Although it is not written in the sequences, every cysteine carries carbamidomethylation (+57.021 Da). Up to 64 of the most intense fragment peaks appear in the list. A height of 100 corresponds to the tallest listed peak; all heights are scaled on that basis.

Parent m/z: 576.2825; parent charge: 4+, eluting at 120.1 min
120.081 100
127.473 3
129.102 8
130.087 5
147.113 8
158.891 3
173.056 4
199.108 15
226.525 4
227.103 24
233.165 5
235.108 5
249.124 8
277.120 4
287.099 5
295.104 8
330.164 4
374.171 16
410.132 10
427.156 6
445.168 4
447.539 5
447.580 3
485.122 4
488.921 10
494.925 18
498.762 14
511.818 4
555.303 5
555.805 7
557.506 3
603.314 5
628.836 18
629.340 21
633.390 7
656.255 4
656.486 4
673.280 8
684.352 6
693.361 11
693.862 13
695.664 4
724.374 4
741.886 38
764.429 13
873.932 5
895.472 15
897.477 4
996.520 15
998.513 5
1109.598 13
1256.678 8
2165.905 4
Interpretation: DGNGTIDFPEFLTMMARKMK - 0.99
Formula: C100H160N26O30S3
Precursor mass error: +2.3 ppm
Share of listed intensity explained: 80%
Bonds covered: 13 of 19
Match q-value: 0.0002
From protein: Calmodulin isoform X1 (LOC113505800, A0A7E5WVW2)
Measured neutral mass: 2301.101 Da
Residues whose order the peaks leave open: D1-G2, G4-T5, I6-D7, A16-M19
Ions assigned:
- 120.081: immonium F
- 129.102: y1-H2O
- 130.087: y1-NH3
- 147.113: y1
- 173.056: b2
- 199.108: internal-PE-CO
- 227.103: internal-PE
- 249.124: internal-EF-CO
- 277.120: internal-EF
- 287.099: b3
- 330.164: internal-TID
- 374.171: internal-FPE
- 427.156: b5-H2O
- 445.168: b5
- 494.925: y12+++
- 498.762: y8++
- 555.303: y9++
- 628.836: y10++
- 629.340: y10++ isotope
- 633.390: y5
- 656.255: b7-NH3
- 673.280: b7
- 684.352: y11-H2O++
- 693.361: y11++
- 693.862: y11++ isotope
- 741.886: y12++
- 764.429: y6
- 895.472: y7
- 996.520: y8
- 1109.598: y9
- 1256.678: y10

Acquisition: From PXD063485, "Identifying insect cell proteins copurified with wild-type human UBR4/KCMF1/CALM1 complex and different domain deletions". Organism of origin: Trichoplusia ni. Conditions of this sample: strain: High Five cells; material: purified recombinant human UBR4/KCMF1/CALM1 complex with copurified insect proteins; extract: HisTrap affinity and size-exclusion purification. enzyme=Asp-N. For these measurements the instrument was Orbitrap Exploris 480 and fragmentation was done by HCD.